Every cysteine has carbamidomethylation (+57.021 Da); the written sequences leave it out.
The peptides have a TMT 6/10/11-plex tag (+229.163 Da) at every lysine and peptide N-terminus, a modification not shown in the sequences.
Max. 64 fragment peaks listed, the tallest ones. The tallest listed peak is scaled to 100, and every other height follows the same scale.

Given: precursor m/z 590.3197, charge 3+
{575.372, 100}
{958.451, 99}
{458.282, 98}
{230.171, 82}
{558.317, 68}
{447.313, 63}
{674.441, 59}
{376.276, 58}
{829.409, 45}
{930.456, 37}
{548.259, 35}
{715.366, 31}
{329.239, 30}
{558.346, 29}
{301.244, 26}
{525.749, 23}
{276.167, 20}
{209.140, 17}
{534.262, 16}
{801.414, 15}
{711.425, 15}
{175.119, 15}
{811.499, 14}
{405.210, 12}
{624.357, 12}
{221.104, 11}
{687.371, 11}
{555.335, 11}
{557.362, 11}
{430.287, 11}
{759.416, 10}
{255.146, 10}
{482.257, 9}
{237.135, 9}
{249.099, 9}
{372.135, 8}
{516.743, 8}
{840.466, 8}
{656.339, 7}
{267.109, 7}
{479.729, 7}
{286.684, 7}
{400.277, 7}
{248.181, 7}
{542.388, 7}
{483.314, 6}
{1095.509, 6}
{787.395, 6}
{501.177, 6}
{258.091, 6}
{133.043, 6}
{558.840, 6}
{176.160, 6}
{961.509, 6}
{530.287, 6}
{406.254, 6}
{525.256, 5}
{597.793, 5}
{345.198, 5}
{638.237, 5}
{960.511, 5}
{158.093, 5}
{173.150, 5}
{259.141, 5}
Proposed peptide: VEPCNEHVQAK [high, 99%]
PTMs: only the fixed ones; Precursor mass error: +1.6 ppm; Backbone bonds with an ion: 10 of 10; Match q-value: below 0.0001; Source protein: Hydroxyacylglutathione hydrolase-like protein (Haghl, Q9DB32); Protein's organism: Mus musculus; Order not fixed by the main ion series: none
Peak assignments:
ion	m/z
y1	376.276
y2	447.313
y3	575.372
y4	674.441
y5	811.499
y5²⁺	406.254
y9²⁺	656.339
b1	329.239
b2	458.282
b3	555.335
b4	715.366
b5	829.409
b6	958.451
b7	1095.509
b7²⁺	548.259
b8²⁺	597.793
y3-H2O	557.362
y3-NH3	558.346
a1	301.244
a2	430.287
a4	687.371
a5	801.414
a6	930.456
internal HV-CO	209.140
internal HV	237.135
internal EH-H2O	249.099
internal PC	258.091
internal EH	267.109
internal PCN	372.135
internal EPCN	501.177
internal PCNEH	638.237
immonium C(cam)	133.043
cleaved tag	230.171

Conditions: Sample origin: Mus musculus. Sample conditions: material: spinal cord, Triton X-100 insoluble fraction; extract: 0.5% Triton X-100 insoluble fraction. The enzyme used for digestion was trypsin. The peptides were measured on Orbitrap Fusion Lumos.